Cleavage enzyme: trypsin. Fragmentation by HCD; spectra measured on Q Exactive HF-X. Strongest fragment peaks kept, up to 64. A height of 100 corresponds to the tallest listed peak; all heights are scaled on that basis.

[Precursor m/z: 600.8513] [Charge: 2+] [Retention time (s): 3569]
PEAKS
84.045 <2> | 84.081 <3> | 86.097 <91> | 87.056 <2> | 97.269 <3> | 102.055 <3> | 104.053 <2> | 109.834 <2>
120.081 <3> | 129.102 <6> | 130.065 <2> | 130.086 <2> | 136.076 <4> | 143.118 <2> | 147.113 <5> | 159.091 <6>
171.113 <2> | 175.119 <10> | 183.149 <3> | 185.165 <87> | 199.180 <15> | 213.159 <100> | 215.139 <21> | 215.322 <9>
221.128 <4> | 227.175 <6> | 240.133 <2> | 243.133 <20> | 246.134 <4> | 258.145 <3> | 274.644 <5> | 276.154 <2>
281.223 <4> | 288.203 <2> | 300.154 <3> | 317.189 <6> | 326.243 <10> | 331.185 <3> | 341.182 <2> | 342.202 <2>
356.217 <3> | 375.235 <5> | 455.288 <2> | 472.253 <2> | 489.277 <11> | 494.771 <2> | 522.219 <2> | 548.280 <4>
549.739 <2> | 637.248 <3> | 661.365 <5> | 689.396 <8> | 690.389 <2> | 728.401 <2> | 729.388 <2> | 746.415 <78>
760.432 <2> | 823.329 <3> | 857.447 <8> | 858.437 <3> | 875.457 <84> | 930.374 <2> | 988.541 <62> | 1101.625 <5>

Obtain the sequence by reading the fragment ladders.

Precursor m/z 600.8513 at 2+ works out to 1199.688 Da neutral mass.

From the C-terminus, the y series, with water plus one proton (19.018) as its origin:
y1 175.119: +156.101 = R
y2 288.203: +113.084 = L/I
y3 375.235: +87.032 = S
y4 489.277: +114.042 = N
y6 689.396: +200.119 = a gap that could be L/I + S, or T + V
y7 746.415: +57.019 = G
y8 875.457: +129.042 = E
y9 988.541: +113.084 = L/I
y10 1101.625: +113.084 = L/I
MH+ - last y ion: 99.07 = V

b ladder, read from the N-terminal end, beginning with a proton (1.007):
b2 213.159: +212.152 = a gap that could be L/I + V
b3 326.243: +113.084 = L/I
b4 455.288: +129.045 = E

So far the sequence reads VLLEG(200.119 Da)NSLR, with masses in place of the unread parts. L stands for leucine or isoleucine, which have the same mass.

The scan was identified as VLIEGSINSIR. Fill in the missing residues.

SI accounts for the 200.119 gap (calc. 200.116).
The peptide's calculated mass is 1199.687 Da.

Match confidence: confident
Peaks accounted for: y1 at 175.119 | y2 at 288.203 | y3 at 375.235 | y4 at 489.277 | y6 at 689.396 | y7 at 746.415 | y8 at 875.457 | y9 at 988.541 | y9 2+ at 494.771 | y10 at 1101.625 | b2 at 213.159 | b3 at 326.243 | b4 at 455.288 | y4-NH3 at 472.253 | y7-H2O at 728.401 | y7-NH3 at 729.388 | y8-H2O at 857.447 | y8-NH3 at 858.437 | a2 at 185.165 | int LI-CO at 199.180 | int IE-CO at 215.139 | int LI at 227.175 | int GSI-H2O at 240.133 | int IE at 243.133 | int GSI at 258.145 | int IEG at 300.154 | int LIE at 356.217 | immonium E-H2O at 84.045 | immonium L/I at 86.097 | immonium N at 87.056 | immonium E at 102.055